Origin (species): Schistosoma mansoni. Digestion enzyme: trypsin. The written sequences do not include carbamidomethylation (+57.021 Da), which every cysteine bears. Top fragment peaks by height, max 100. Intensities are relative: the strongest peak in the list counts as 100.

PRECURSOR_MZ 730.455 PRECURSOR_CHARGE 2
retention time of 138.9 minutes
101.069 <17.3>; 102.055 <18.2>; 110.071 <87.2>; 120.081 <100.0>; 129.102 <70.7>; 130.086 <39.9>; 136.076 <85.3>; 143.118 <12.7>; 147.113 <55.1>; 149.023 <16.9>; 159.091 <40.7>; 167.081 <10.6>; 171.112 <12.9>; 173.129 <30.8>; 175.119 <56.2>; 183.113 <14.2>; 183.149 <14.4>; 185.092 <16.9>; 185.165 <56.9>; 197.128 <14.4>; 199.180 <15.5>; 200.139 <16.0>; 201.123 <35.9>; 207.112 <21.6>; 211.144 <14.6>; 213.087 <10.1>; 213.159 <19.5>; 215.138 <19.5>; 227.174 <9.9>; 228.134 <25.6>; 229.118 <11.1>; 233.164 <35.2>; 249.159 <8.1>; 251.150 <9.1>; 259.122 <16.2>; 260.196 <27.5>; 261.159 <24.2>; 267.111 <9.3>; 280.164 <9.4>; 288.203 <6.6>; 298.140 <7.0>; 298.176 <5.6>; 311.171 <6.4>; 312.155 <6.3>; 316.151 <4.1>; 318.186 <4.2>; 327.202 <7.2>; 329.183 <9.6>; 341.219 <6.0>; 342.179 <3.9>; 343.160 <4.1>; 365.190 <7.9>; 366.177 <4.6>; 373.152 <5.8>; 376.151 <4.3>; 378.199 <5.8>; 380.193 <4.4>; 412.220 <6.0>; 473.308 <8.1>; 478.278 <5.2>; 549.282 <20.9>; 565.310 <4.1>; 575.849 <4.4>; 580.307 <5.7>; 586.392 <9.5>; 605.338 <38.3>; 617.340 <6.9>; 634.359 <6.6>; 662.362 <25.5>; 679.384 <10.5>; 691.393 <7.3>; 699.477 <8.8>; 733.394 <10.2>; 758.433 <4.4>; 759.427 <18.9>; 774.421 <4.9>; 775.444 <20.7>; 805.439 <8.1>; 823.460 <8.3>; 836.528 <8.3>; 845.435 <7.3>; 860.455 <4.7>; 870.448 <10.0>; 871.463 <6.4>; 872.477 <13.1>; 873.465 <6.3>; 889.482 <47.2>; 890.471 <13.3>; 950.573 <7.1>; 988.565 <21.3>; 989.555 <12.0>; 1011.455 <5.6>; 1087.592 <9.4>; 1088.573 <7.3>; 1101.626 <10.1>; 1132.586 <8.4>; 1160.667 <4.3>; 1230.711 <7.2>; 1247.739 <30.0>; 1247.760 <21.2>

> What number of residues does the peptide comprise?
Residues: 13.

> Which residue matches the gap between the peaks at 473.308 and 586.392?
Observed difference: 113.084. Matching residue: leucine or isoleucine (L/I). Residue mass: 113.084.

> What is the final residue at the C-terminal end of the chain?
Lysine (K)

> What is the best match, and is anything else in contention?
VLPSLNHLINVLK
Chance of being right: 0.99

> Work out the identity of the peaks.
immonium H = 110.071, y1-H2O = 129.102, y1-NH3 = 130.086, y1 = 147.113, a2 = 185.165, b2 = 213.159, y2 = 260.196, int(LPS-H2O) = 280.164, int(LPS) = 298.176, int(INV) = 327.202, int(LIN) = 341.219, int(LNH) = 365.190, int(PSLN) = 412.220, y4 = 473.308, int(LNHL) = 478.278, y10^2 = 575.849, y5 = 586.392, int(PSLNHL) = 662.362, y6 = 699.477, y7 = 836.528, y8 = 950.573, b10 = 1101.626, y11-NH3 = 1230.711, y11 = 1247.739

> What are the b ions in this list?
b2 and b10.

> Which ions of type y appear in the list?
y1, y2, y4, y5, y6, y7, y8, y10 and y11.

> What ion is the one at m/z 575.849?
m/z 575.849, ion y10^2, the last 10 residues (SLNHLINVLK), charge 2+.

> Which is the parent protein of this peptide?
Fumarate hydratase (Smp_158240, A0A3Q0KQY7), residues 167 to 179 (other genes whose proteins hold it: 1).